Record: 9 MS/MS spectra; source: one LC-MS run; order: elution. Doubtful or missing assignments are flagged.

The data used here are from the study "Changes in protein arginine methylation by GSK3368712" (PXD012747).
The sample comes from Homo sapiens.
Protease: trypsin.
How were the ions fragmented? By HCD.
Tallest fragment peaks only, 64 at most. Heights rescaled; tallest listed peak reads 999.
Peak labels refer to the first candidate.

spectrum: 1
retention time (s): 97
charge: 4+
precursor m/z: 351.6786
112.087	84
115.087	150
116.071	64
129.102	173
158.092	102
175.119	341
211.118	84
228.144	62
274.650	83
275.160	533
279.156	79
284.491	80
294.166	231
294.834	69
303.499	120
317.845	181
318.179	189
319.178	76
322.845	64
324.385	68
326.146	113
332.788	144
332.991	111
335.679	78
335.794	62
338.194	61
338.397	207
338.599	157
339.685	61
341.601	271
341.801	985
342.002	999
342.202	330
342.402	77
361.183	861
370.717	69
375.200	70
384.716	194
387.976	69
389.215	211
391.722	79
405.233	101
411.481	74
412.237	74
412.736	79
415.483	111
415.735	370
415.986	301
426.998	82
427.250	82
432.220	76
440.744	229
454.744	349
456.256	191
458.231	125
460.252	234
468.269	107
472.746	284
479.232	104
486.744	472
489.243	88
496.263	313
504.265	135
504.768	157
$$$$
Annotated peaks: 175.12: y1, 361.18: y3, 432.22: y4, 489.24: y5, 384.72: b9^2+, 458.23: b10^2+, 486.74: b11^2+, 158.09: y1-NH3, 338.19: b4-H2O, 319.18: b7-NH3^2+, 335.68: p-CH4SO^4+, 112.09: immonium R-NH3
Candidate sequences: {"GGR[+28.0313]GGGR[+28.0313]GGM[+15.9949]GAGER": 0.35}
Measured neutral mass: 1402.685 Da

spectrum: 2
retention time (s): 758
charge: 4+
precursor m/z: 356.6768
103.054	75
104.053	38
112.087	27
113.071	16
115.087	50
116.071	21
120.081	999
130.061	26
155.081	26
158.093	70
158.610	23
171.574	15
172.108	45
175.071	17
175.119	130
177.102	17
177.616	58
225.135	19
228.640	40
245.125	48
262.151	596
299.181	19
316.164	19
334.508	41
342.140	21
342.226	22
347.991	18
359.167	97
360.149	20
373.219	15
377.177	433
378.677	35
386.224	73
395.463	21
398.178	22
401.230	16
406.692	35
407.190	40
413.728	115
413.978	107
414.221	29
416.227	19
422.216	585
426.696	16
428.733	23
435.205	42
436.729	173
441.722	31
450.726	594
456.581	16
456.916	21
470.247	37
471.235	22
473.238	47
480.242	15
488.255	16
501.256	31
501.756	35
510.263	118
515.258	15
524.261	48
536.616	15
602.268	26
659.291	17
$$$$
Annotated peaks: 175.12: y1, 262.15: y2, 377.18: y3, 299.18: b3, 422.22: b8^2+, 450.73: b9^2+, 524.26: b10^2+, 158.09: y1-NH3, 245.13: y2-NH3, 359.17: y3-H2O, 360.15: y3-NH3, 225.14: b2-NH3, 113.07: b2-NH3^2+, 441.72: b9-H2O^2+, 515.26: b10-H2O^2+, 104.05: immonium M, 112.09: immonium R-NH3, 120.08: immonium F
Candidate sequences: {"GR[+28.0313]GMGR[+28.0313]GDGFDSR": 0.85}
Chemical formula: C57H94N22O19S; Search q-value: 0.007; Source protein: SERPINE1 mRNA-binding protein 1 (SERBP1, Q8NC51); Measured neutral mass: 1422.678 Da

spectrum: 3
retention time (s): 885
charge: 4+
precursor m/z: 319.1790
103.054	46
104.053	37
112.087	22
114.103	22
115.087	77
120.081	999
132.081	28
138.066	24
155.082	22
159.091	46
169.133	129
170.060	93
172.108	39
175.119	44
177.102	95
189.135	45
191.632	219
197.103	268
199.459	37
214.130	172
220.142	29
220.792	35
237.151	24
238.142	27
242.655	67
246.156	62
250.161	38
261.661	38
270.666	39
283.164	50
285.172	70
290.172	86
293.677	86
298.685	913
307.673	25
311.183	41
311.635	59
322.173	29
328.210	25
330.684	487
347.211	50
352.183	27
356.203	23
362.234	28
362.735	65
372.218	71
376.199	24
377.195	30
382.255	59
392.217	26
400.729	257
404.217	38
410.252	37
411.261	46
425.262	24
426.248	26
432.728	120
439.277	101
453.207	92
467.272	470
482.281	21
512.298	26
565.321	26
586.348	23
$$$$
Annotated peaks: 189.14: y1, 246.16: y2, 330.68: y5^2+, 220.79: y5^3+, 404.22: y6^2+, 432.73: y7^2+, 214.13: b2, 311.18: b3, 410.25: b4, 467.27: b5, 307.67: b6^2+, 356.20: b7^2+, 172.11: y1-NH3, 298.69: y5-CH4SO^2+, 322.17: y5-NH3^2+, 372.22: y6-CH4SO^2+, 400.73: y7-CH4SO^2+, 197.10: b2-NH3, 382.26: a4, 439.28: a5, 104.05: immonium M, 112.09: immonium R-NH3, 120.08: immonium F
Candidate sequences: {"GRPVGFPM[+15.9949]R[+14.0157]GR[+14.0157]": 0.85}
Chemical formula: C55H92N20O13S; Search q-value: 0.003; Source protein: Heterogeneous nuclear ribonucleoprotein K (HNRNPK, P61978); Measured neutral mass: 1272.687 Da

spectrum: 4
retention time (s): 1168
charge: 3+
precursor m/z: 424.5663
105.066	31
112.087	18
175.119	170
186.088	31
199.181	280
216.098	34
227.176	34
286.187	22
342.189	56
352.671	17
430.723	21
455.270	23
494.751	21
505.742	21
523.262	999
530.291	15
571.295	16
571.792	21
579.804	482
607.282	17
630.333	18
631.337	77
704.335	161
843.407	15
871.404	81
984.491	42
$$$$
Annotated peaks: 175.12: y1, 607.28: y5, 704.34: y6, 352.67: y6^2+, 430.72: y7^2+, 494.75: y8^2+, 523.26: y9^2+, 579.80: y10^2+, 227.18: b2, 843.41: y7-NH3, 571.30: y10-NH3^2+, 199.18: a2, 186.09: GQ internal, 342.19: GQR internal, 455.27: LGQR internal, 112.09: immonium R-NH3, 571.79: y10-NH3^2+ iso1
Candidate sequences: {"LLGQRPGPYDR": 0.99}
Chemical formula: C56H90N18O16; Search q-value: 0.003; Source protein: Heterogeneous nuclear ribonucleoprotein H3 (HNRNPH3, P31942); Measured neutral mass: 1270.677 Da

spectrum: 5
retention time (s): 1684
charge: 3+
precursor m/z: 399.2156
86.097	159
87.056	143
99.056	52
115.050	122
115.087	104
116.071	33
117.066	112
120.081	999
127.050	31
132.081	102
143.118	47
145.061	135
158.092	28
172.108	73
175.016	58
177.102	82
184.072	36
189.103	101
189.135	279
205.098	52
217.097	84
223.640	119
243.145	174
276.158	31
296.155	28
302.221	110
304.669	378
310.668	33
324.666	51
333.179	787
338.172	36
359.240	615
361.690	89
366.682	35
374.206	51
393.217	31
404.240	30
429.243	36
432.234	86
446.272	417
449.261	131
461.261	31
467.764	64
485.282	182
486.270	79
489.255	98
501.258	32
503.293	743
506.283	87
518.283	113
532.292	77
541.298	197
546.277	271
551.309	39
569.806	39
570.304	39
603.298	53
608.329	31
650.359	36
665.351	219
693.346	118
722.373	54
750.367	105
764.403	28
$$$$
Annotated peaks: 189.14: y1, 302.22: y2, 359.24: y3, 446.27: y4, 223.64: y4^2+, 503.29: y5, 650.36: y6, 764.40: y8, 467.76: y9^2+, 541.30: y10^2+, 569.81: y11^2+, 115.05: b2, 432.23: b4, 489.26: b5, 546.28: b6, 693.35: b7, 750.37: b8, 172.11: y1-NH3, 429.24: y4-NH3, 485.28: y5-H2O, 486.27: y5-NH3, 243.15: y5-H2O^2+, 532.29: y10-H2O^2+, 338.17: b7-H2O^2+, 366.68: b8-H2O^2+, 87.06: a2, 404.24: a4, 461.26: a5, 518.28: a6, 665.35: a7, 722.37: a8, 393.22: p-H2O^3+, 117.07: GS-CO internal, 127.05: GS-H2O internal, 145.06: GS internal, 177.10: GF-CO internal, 205.10: GF internal, 86.10: immonium L/I, 120.08: immonium F, 570.30: y11^2+ iso1
Candidate sequences: {"GGFR[+14.0157]GGFGSGIR[+14.0157]": 0.90}
Chemical formula: C53H82N18O14; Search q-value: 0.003; Source protein: Small ribosomal subunit protein uS5 (RPS2, P15880); Measured neutral mass: 1194.625 Da

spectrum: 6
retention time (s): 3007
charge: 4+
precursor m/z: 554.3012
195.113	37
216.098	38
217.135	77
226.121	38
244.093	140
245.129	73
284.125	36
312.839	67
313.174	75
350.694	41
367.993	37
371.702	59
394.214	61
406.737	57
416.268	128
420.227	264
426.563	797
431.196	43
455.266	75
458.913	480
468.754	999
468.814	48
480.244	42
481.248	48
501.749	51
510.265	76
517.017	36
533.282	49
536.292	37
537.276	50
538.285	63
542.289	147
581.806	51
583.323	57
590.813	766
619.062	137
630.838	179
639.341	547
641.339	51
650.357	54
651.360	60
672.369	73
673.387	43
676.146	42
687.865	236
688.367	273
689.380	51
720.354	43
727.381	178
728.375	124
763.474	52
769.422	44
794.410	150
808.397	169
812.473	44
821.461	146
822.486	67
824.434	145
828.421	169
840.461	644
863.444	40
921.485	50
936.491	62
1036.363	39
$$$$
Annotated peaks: 416.27: y3, 371.70: y7^2+, 420.23: y8^2+, 936.49: y9, 468.75: y9^2+, 312.84: y9^3+, 542.29: y10^2+, 590.81: y11^2+, 394.21: y11^3+, 639.34: y12^2+, 426.56: y12^3+, 687.87: y13^2+, 458.91: y13^3+, 727.38: b7, 840.46: b8, 688.37: b13^2+, 533.28: y10-H2O^2+, 581.81: y11-H2O^2+, 630.84: b12-H2O^2+, 195.11: PP internal, 217.14: PF-CO internal, 245.13: PF internal, 284.13: PEG internal, 455.27: FLPP internal, 313.17: y9^3+ iso1
Candidate sequences: {"APKPEGFLPPPFPPPGGDR[+28.0313]GR": 0.35}
Measured neutral mass: 2213.176 Da

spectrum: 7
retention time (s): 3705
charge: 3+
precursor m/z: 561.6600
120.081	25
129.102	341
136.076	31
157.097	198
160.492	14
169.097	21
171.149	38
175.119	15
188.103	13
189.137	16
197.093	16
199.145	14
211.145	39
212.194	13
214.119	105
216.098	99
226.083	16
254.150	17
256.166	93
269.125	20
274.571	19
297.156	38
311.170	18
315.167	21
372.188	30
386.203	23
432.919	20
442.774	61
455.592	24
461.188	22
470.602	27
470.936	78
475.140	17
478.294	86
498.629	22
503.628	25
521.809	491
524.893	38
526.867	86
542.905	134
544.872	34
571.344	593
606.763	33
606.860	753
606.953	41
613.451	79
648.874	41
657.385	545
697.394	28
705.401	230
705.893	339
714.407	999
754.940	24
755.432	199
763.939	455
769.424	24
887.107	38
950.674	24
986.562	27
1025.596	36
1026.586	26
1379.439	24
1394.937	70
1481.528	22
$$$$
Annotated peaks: 175.12: y1, 442.77: y8^2+, 478.29: y9^2+, 521.81: y10^2+, 571.34: y11^2+, 606.86: y12^2+, 657.39: y13^2+, 714.41: y14^2+, 763.94: y15^2+, 157.10: b2, 256.17: b3, 648.87: y13-NH3^2+, 705.40: y14-H2O^2+, 705.89: y14-NH3^2+, 755.43: y15-NH3^2+, 129.10: a2, 171.15: VV-CO internal, 188.10: NT-CO internal, 199.15: VV internal, 214.12: VN internal, 216.10: NT internal, 297.16: VNT-H2O internal, 315.17: VNT internal, 386.20: VNTA internal
Candidate sequences: {"GVVNTAVSAAVQAVR[+28.0313]GR": 0.80}
Measured neutral mass: 1681.958 Da

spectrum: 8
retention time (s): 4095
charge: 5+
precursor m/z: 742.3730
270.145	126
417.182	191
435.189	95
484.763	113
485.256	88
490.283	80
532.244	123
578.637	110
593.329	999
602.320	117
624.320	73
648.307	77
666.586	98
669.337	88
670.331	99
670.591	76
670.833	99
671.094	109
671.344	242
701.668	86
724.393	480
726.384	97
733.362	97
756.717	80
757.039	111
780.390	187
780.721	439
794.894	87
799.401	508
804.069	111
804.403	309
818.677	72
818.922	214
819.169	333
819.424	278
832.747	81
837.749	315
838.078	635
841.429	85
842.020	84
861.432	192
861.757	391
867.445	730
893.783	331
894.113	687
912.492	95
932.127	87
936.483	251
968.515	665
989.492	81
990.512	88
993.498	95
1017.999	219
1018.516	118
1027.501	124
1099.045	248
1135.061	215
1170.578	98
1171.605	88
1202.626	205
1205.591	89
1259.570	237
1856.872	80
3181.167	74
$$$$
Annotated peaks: 490.28: y4, 724.39: y6, 968.52: y8, 484.76: y8^2+, 1202.63: y10, 818.92: y14^2+, 867.45: y15^2+, 578.64: y15^3+, 624.32: y16^3+, 1099.05: y18^2+, 756.72: y19^3+, 780.39: y20^3+, 1205.59: y21^2+, 804.07: y21^3+, 837.75: y22^3+, 861.43: y23^3+, 893.78: y24^3+, 932.13: y25^3+, 435.19: b4, 532.24: b5, 799.40: b8, 912.49: b9, 1027.50: b10, 417.18: b4-H2O, 270.15: PAT internal, 593.33: PPLGLD internal, 780.72: y20^3+ iso1, 804.40: y21^3+ iso1, 819.42: y14^2+ iso1, 838.08: y22^3+ iso1, 894.11: y24^3+ iso1
Candidate sequences: {"M[+15.9949]SSLPPLGLDPATAAAYYHPSYLAPHPFPHPAFR picked at isotope +2": 0.99}
Chemical formula: C175H249N43O45S; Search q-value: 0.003; Source protein: Genetic suppressor element 1 (GSE1, Q14687); Measured neutral mass: 3706.829 Da (M+2 peak)

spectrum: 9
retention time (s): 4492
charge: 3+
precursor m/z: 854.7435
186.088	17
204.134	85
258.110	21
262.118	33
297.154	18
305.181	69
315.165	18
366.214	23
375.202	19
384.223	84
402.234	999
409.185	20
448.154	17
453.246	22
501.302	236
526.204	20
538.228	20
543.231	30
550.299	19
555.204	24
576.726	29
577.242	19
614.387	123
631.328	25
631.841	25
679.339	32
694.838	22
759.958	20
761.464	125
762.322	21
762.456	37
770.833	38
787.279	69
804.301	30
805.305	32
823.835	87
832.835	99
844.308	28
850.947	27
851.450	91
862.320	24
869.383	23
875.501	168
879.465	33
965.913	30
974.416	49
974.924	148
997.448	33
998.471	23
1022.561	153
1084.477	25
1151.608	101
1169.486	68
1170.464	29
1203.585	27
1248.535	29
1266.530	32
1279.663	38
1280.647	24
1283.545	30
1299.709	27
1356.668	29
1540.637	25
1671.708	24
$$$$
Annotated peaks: 204.13: y2, 305.18: y3, 402.23: y4, 501.30: y5, 614.39: y6, 761.46: y7, 875.50: y8, 1022.56: y9, 1151.61: y10, 1279.66: y11, 850.95: y16^2+, 879.47: y17^2+, 186.09: b2, 543.23: b5, 805.31: b7, 862.32: b8, 1170.46: b12, 1283.55: b13, 1540.64: b15, 384.22: y4-H2O, 631.33: y11-H2O^2+, 526.20: b5-NH3, 787.28: b7-H2O, 844.31: b8-H2O, 1266.53: b13-NH3, 258.11: QE internal, 262.12: FN internal, 375.20: NFI internal, 409.19: FNF internal, 453.25: PGGLQ internal, 538.23: EFNF internal, 550.30: PPGGLQ internal
Candidate sequences: {"GQGNWN[+0.9840]M[+15.9949]GPPGGLQEFNFIVPTGK": 0.90}
Chemical formula: C115H168N30O35S; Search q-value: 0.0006; Source protein: Far upstream element-binding protein 1 (FUBP1, Q96AE4); Measured neutral mass: 2561.209 Da